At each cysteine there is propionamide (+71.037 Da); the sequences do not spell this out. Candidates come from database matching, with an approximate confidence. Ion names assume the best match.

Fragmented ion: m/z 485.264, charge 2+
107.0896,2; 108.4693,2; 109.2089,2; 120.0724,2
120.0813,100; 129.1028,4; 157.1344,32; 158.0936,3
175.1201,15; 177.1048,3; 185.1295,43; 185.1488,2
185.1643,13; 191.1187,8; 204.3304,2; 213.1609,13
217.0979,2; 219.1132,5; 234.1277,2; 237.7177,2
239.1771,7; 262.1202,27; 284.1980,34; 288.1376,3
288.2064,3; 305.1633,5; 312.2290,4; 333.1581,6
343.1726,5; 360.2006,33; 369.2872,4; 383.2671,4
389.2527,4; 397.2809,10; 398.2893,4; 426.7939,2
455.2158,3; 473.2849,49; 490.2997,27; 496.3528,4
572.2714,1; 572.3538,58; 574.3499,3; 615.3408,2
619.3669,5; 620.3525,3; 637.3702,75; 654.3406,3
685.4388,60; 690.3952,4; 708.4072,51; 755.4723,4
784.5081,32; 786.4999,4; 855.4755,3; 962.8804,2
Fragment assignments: 175.1201 (y(1)), 288.2064 (y(2)), 389.2527 (y(3)), 490.2997 (y(4)), 637.3702 (y(5)), 708.4072 (y(6)), 855.4755 (y(7)), 262.1202 (b(3)), 333.1581 (b(4)), 158.0936 (y(1)-NH3), 690.3952 (y(6)-H2O), 234.1277 (a(3)), 305.1633 (a(4)), 191.1187 (int FA-CO), 219.1132 (int FA), 120.0813 (immonium F)
Call: GGFAFTTLR
Match probability: 0.99
Also possible: none
Molecular formula: C45H68N12O12; Calculated monoisotopic mass: 968.5080 Da; Bonds covered: 7 of 8; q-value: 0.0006; Observed mass: 968.513 Da; Termini: one end was not made by the enzyme; Order taken from the database: none

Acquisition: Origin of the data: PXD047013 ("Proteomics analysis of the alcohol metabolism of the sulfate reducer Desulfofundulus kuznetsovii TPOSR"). The sample comes from Desulfofundulus sp. TPOSR. Sample conditions: strain: TPOSR (DSM 110707); genome: GCF_011393055.1; material: cells; treatment: lactate (20 mM) as electron donor; time: mid-exponential phase. Peptides were generated by digestion with trypsin. Spectra were recorded on Orbitrap Exploris 480 using HCD fragmentation.